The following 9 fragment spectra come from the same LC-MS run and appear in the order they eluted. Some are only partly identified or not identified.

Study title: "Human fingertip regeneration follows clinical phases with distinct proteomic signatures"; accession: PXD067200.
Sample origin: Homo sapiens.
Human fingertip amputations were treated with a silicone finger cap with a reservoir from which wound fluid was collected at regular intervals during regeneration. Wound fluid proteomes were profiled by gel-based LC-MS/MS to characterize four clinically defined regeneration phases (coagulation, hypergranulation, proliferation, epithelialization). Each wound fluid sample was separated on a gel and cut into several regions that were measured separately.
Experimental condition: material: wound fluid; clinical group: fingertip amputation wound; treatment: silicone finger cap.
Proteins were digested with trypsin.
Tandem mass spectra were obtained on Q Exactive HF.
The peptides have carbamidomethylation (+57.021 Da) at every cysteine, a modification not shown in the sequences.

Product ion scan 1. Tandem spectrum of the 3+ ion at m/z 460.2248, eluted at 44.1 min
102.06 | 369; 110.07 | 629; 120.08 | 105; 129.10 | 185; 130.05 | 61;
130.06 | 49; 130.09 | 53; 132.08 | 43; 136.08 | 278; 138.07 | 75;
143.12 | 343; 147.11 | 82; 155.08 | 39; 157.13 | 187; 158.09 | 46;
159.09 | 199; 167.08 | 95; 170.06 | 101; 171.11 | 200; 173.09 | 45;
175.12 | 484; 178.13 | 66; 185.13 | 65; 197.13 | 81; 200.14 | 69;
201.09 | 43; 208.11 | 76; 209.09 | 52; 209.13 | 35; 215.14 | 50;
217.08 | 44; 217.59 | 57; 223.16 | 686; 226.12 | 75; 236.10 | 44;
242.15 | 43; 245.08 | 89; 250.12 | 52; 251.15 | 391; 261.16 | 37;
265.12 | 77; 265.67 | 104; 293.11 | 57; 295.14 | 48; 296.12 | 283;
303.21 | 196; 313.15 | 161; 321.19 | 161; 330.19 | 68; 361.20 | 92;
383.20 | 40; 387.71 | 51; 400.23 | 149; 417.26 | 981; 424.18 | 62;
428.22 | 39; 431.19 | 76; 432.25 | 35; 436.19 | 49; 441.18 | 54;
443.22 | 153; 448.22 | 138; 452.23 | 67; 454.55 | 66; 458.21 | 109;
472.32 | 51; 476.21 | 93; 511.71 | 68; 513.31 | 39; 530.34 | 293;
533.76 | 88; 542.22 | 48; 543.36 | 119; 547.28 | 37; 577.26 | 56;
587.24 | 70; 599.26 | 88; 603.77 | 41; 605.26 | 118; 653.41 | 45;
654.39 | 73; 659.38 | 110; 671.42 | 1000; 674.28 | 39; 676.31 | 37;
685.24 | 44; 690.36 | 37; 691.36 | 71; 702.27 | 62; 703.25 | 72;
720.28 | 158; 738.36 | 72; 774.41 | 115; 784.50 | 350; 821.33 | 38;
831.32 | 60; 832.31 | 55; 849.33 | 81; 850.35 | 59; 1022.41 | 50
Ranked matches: no peptide assigned

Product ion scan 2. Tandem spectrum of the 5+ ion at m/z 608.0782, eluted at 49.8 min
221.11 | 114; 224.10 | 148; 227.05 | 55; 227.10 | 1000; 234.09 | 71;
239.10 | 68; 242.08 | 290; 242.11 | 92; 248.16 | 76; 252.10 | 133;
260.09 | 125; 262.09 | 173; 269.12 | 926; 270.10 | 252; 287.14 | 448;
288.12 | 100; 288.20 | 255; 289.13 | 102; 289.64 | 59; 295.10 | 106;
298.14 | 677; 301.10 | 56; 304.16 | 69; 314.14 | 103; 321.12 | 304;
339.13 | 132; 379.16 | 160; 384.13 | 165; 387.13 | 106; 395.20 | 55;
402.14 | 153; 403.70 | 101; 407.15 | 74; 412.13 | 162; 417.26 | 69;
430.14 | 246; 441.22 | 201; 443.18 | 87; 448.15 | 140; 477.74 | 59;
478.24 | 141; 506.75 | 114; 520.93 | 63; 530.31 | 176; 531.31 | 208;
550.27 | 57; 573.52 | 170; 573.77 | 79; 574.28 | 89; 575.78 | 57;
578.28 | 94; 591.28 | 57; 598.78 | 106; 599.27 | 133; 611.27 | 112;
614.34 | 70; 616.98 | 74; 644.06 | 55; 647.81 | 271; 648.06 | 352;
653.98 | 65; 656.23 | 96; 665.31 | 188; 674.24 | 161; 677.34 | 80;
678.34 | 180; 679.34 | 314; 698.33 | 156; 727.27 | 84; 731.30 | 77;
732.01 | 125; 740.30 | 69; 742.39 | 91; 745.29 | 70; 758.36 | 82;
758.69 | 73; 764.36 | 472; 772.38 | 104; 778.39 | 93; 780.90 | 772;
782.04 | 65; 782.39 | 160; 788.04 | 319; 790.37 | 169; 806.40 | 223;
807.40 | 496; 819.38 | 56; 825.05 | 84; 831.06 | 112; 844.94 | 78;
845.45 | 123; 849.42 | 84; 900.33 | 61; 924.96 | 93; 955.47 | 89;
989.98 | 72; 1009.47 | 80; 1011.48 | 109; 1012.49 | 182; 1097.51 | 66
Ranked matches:
1. EGTCPEAPTDECKPVK[Trimethyl]WCALSHHER - 0.45
2. EGTCPEAPTDECK[Trimethyl]PVKWCALSHHER - 0.40
Protein match: Serotransferrin (TF, P02787)
Annotation, taking the likeliest candidate:
304.16	y2
441.22	y3
221.11	y3^2+
578.28	y4
289.64	y4^2+
665.31	y5
778.39	y6
849.42	y7
1009.47	y8
845.45	y13^2+
989.98	y15^2+
288.12	b3
448.15	b4
674.24	b6
745.29	b7
287.14	y2-17
270.10	b3-18
430.14	b4-18
656.23	b6-18
727.27	b7-18

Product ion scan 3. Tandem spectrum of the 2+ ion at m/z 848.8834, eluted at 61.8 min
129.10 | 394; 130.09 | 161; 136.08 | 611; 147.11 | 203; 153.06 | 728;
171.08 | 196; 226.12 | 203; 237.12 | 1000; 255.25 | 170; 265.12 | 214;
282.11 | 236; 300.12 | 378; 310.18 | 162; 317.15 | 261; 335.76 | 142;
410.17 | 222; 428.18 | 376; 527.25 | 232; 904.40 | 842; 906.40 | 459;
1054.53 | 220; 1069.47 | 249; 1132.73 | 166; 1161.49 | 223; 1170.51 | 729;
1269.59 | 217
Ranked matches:
1. [Acetyl]-AGEQVTYTCATYYK - 0.80
Annotation:
147.11	y1
310.18	y2
906.40	y7
1069.47	y8
1170.51	y9
1269.59	y10
171.08	b2
300.12	b3
428.18	b4
527.25	b5
129.10	y1-18
130.09	y1-17
153.06	b2-18
282.11	b3-18
410.17	b4-18
237.12	internal TY-28
265.12	internal TY
136.08	imm(Y)

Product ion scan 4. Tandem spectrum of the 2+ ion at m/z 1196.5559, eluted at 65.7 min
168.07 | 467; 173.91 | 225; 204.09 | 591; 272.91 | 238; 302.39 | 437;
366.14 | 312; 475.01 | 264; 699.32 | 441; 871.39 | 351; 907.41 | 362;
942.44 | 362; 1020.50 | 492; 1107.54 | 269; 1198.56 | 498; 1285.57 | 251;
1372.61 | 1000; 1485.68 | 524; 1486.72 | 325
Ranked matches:
1. [Acetyl]-LLEGEDAHLSSQQASGQSYSSR - 0.35
Annotation:
871.39	y8
942.44	y9
1198.56	y11
1285.57	y12
1372.61	y13
1485.68	y14
699.32	b6
907.41	b8
1020.50	b9
1107.54	b10

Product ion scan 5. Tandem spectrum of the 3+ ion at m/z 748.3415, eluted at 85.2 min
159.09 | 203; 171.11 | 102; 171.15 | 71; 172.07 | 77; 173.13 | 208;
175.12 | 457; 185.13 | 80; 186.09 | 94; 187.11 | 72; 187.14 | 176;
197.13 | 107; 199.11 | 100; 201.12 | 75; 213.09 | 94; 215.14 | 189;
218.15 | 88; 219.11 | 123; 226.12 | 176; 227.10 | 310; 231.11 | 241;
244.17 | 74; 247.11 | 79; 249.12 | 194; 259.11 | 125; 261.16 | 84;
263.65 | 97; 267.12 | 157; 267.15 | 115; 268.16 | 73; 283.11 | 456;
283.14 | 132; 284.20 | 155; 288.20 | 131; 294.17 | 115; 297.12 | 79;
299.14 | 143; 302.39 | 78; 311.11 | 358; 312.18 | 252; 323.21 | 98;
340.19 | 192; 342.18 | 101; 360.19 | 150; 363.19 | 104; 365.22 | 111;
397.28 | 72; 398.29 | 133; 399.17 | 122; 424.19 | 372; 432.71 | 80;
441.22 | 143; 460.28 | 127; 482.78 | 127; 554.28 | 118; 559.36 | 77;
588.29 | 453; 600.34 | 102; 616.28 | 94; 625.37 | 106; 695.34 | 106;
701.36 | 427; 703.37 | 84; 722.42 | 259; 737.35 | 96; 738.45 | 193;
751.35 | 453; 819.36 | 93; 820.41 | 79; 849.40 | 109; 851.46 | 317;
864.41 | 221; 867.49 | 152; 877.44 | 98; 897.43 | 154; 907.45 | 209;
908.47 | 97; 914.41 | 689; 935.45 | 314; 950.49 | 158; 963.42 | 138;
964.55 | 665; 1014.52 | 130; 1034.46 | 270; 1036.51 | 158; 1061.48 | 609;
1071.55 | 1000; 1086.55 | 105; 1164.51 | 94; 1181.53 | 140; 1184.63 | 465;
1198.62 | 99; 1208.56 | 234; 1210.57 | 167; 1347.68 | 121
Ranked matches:
1. KFSEWGNNAFFYYFEHR at M+1 - 0.99
Explained intensity: 28% | Bonds covered: 10 of 16 | Protein match: Cholinesterase (BCHE, P06276) | Residues the ladder does not order: K1-N7
Annotation:
175.12	y1
312.18	y2
441.22	y3
588.29	y4
751.35	y5
914.41	y6
1061.48	y7
1208.56	y8
849.40	b7
963.42	b8
1034.46	b9
1181.53	b10
294.17	y2-18
424.19	y3-17
1164.51	b10-17
819.36	b13-17^2+
159.09	imm(W)

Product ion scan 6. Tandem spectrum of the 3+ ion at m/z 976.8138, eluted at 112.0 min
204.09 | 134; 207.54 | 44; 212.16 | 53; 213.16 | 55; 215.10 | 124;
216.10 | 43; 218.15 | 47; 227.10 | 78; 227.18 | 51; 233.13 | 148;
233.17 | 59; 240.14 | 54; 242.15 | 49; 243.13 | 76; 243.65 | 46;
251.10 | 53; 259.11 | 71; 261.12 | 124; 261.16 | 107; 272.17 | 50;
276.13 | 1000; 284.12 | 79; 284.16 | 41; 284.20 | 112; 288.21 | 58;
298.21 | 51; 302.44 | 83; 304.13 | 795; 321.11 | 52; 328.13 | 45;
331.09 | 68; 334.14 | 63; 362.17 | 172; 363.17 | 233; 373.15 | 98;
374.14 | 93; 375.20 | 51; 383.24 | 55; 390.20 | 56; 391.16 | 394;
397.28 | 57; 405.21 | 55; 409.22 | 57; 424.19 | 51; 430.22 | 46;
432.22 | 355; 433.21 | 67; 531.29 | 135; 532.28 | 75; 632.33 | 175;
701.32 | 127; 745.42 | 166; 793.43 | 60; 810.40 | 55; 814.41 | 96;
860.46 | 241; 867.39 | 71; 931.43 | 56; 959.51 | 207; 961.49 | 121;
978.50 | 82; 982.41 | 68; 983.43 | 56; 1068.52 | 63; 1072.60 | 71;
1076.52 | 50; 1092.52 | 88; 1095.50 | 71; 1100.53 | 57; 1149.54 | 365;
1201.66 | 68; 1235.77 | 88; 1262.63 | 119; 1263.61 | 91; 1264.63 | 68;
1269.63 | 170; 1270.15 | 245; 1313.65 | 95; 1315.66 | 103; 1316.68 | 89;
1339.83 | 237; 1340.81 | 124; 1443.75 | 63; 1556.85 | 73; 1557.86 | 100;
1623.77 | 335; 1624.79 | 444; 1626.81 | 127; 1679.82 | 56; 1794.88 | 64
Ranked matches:
1. [Delta:H(2)C(2)]-NYSPYYNTIDDLKDQIVDLTVGNNK - 0.85
Precursor mass error: +0.2 ppm | Explained intensity: 48% | Bonds covered: 13 of 24 | Protein match: Keratin, type I cytoskeletal 9 (KRT9, P35527) | Residues the ladder does not order: N1-Y2, P4-D11, L12-K13, D14-Q15, N24-K25
Annotation:
261.16	y2
375.20	y3
432.22	y4
531.29	y5
632.33	y6
745.42	y7
860.46	y8
959.51	y9
1072.60	y10
1315.66	y12
1556.85	y14
1269.63	y22^2+
304.13	b2
391.16	b3
1092.52	b18^2+
373.15	b3-18
374.14	b3-17
276.13	a2
363.17	a3
213.16	internal IV
215.10	internal VD
233.13	internal PY-28
242.15	internal QI
251.10	internal YS
261.12	internal PY
424.19	internal PYY
1557.86	y14 13C

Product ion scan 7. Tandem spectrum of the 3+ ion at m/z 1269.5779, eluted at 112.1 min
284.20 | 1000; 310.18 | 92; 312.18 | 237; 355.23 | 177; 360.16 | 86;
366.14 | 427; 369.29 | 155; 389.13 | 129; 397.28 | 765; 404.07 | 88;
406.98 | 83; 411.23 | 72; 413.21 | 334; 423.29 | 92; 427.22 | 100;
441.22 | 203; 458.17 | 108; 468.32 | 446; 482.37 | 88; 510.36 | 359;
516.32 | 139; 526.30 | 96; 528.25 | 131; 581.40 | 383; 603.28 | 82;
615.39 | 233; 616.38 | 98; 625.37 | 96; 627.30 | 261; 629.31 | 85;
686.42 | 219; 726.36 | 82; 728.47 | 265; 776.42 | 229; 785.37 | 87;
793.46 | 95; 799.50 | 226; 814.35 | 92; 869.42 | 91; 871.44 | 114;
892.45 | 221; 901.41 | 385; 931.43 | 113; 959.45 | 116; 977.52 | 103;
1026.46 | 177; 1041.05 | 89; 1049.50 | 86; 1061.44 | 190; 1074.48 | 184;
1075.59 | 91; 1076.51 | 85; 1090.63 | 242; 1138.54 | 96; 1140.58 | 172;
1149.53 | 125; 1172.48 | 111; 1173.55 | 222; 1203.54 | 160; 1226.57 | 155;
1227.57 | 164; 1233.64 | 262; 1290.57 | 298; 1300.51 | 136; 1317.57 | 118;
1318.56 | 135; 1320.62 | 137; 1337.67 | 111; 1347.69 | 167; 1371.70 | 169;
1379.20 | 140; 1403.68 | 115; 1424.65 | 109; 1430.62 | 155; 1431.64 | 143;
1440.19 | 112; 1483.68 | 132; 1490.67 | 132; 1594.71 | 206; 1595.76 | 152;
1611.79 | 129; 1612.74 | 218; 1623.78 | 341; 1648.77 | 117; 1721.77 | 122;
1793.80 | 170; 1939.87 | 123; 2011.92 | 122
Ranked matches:
1. VKDMENLEDVFYQMIDESQSLSLCGM[Oxidation]VWEHR at M+2 - 0.90
Explained intensity: 18% | Bonds covered: 12 of 30 | Protein match: Complement factor B (CFB, P00751) | Residues the ladder does not order: V1-E5, N6-E8, Q13-L21, L23-M26, H30-R31
Annotation:
312.18	y2
441.22	y3
627.30	y4
726.36	y5
1203.54	y9
1290.57	y10
603.28	b5
959.45	b8
1074.48	b9
1173.55	b10
1320.62	b11
1483.68	b12
1026.46	y8-64
1226.57	y10-64
1594.71	b13-17
1227.57	y10-64 13C

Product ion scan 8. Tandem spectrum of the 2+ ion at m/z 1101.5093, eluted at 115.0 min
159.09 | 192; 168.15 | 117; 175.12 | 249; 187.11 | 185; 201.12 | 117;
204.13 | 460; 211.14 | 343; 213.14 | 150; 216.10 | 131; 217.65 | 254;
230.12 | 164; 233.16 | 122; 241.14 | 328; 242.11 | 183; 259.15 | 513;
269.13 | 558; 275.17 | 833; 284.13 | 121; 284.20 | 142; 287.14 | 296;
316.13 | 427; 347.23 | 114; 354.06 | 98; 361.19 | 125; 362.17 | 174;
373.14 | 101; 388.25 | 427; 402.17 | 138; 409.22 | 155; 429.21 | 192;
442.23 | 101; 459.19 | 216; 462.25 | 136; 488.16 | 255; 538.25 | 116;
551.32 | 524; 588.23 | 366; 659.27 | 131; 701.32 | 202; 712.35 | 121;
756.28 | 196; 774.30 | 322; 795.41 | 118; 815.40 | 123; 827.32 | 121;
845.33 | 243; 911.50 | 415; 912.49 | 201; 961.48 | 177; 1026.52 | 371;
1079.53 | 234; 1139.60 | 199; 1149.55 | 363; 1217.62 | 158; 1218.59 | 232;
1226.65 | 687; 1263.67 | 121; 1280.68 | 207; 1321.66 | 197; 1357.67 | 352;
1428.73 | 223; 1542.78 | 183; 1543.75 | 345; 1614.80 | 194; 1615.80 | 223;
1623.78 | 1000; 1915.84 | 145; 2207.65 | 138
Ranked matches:
1. [Carbamyl]-IMNGEADAMSLDGGFVYIAGK - 0.30
Annotation:
204.13	y2
275.17	y3
388.25	y4
551.32	y5
911.50	y9
1026.52	y10
1139.60	y11
1226.65	y12
1357.67	y13
1428.73	y14
1543.75	y15
1614.80	y16
659.27	b6
774.30	b7
845.33	b8
187.11	y2-17
756.28	b7-18
827.32	b8-18
361.19	internal GGFV
373.14	internal GEAD
1615.80	y16 13C

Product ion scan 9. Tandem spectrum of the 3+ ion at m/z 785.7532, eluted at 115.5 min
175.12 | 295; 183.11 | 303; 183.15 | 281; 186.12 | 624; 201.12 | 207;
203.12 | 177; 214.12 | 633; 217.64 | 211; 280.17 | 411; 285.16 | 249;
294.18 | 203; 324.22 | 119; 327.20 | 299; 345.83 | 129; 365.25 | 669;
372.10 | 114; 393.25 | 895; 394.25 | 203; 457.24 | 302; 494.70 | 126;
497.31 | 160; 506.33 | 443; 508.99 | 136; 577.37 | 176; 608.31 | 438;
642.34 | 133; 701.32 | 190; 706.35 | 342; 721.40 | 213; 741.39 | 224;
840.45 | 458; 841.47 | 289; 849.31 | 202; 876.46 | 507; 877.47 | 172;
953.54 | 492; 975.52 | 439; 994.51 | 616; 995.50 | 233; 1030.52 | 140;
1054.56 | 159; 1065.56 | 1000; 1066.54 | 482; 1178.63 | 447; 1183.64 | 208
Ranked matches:
1. NVIGEGGISSSAVMVLVNAVYFK at M+1 - 0.90
Explained intensity: 23% | Bonds covered: 8 of 22 | Protein match: Serpin B7 (SERPINB7, O75635) | Residues the ladder does not order: N1-V2, G4-V13, M14-V15, N18-V20, F22-K23
Annotation:
294.18	y2
457.24	y3
741.39	y6
840.45	y7
953.54	y8
1183.64	y10
214.12	b2
327.20	b3
186.12	a2